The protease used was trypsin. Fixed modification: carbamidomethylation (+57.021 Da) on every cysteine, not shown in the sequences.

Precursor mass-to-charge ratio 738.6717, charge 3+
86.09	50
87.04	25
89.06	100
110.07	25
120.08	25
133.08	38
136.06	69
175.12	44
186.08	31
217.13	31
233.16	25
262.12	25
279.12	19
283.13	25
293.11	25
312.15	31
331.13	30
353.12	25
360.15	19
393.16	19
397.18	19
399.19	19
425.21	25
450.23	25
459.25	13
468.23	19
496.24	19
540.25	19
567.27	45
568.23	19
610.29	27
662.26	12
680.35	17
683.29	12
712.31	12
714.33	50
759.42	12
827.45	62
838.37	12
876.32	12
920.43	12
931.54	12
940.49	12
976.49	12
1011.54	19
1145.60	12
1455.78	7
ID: AAGQADAAMEDGDALIFMNFR
Match probability: 90%
Other candidates: n/a
Monoisotopic mass: 2212.9881 Da | Mass error: +2.3 ppm | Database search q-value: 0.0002
Interpreted peaks: 86.09 immonium L/I, 120.08 immonium F, 175.12 y1+, 393.16 int(FMN), 399.19 b5+, 567.27 y4+, 568.23 b7-NH3+, 714.33 y5+, 827.45 y6+, 940.49 y7+, 1011.54 y8+